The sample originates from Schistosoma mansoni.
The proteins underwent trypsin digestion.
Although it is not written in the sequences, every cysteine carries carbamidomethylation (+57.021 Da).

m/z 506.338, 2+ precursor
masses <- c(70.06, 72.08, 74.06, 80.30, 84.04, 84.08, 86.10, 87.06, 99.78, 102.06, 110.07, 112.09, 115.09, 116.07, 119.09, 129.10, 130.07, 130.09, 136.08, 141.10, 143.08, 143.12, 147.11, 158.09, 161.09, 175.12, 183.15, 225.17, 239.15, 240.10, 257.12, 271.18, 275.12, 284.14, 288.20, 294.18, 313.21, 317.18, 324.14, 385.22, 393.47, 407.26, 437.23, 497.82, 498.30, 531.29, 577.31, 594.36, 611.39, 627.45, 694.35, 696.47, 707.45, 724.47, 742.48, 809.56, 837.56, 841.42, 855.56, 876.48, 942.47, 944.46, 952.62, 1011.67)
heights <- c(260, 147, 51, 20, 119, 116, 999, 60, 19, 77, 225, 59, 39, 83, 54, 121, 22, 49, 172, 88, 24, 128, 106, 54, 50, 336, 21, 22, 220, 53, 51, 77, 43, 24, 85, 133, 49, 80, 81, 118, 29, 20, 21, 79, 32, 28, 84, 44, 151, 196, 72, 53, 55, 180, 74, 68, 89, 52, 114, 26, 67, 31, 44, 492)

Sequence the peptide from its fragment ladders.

Precursor: m/z 506.338; charge: 2+; neutral mass: 1010.661 Da.

Starting from water plus a proton (19.018), the y series reads from the C-terminus:
y1 175.12: +156.10 = R
y2 288.20: +113.08 = L/I
y(n) 627.45: +339.25 = residues not identified by this step
y(n) 742.48: +115.03 = D
y(n) 855.56: +113.08 = L/I
Going from the last y ion to the whole peptide (MH+): 156.11 = R

Series: b; read from: N-terminus; start: a proton (1.007):
b(n) 385.22: +384.21 = residues not identified by this step
b(n) 498.30: +113.08 = L/I
b(n) 611.39: +113.09 = L/I
b(n) 724.47: +113.08 = L/I
b(n) 837.56: +113.09 = L/I
MH+ minus water minus the last b ion: 156.10 = R

The match is the peptide RLDIIILR. Its calculated mass is 1010.660 Da. The mass differences alone cannot distinguish L from I.

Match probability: 0.99
Explained peaks: 86.10: imm L/I, 112.09: imm R-NH3, 158.09: y1-NH3, 175.12: y1, 271.18: y2-NH3, 288.20: y2, 385.22: b3, 497.82: precursor-NH3++, 498.30: b4, 594.36: b5-NH3, 611.39: b5, 627.45: y5, 696.47: a6, 707.45: b6-NH3, 724.47: b6, 742.48: y6, 809.56: a7, 837.56: b7, 855.56: y7, 1011.67: precursor